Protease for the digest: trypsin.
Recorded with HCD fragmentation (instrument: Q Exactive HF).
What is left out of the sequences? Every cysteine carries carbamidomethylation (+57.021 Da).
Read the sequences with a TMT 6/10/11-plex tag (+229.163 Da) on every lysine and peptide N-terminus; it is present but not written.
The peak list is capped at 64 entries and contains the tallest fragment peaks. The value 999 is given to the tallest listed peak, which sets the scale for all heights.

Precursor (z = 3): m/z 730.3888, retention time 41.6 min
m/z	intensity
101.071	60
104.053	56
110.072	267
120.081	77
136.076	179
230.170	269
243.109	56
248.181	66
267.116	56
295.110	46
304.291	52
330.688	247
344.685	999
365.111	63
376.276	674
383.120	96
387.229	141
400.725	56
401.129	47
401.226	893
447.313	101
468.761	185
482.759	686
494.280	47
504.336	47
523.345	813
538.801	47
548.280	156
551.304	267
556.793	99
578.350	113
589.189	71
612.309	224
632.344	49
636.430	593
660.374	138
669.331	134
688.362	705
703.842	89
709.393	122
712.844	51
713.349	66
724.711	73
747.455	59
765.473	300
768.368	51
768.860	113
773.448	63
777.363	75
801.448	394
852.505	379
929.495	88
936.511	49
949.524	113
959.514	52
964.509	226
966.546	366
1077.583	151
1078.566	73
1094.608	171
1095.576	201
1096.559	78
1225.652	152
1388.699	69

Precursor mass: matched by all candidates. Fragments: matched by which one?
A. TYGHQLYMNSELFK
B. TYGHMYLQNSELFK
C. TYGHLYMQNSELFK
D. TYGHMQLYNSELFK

Answer: C (TYGHLYMQNSELFK). The b and y ions that match come to 15 for A, 16 for B, 22 for C and 14 for D.

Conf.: near certain, 99%
Assignments: 101.07 = immonium Q | 104.05 = immonium M | 110.07 = immonium H | 120.08 = immonium F | 136.08 = immonium Y | 230.17 = cleaved tag | 243.11 = internal-QN | 267.12 = internal-YM-CO | 295.11 = internal-YM | 344.69 = b4++ | 376.28 = y1 | 401.23 = b5++ | 482.76 = b6++ | 494.28 = b2 | 523.35 = y2 | 538.80 = y7-H2O++ | 548.28 = b7++ | 551.30 = b3 | 612.31 = b8++ | 636.43 = y3 | 669.33 = b9++ | 688.36 = b4 | 703.84 = b10-H2O++ | 712.84 = b10++ | 713.35 = b10++ 13C | 724.71 = precursor-NH3+++ | 747.46 = y4-H2O | 765.47 = y4 | 768.37 = b11-H2O++ | 768.86 = b11-NH3++ | 773.45 = a5 | 777.36 = b11++ | 801.45 = b5 | 852.51 = y5 | 936.51 = a6 | 949.52 = y6-NH3 | 964.51 = b6 | 966.55 = y6 | 1077.58 = y7-NH3 | 1094.61 = y7 | 1225.65 = y8 | 1388.70 = y9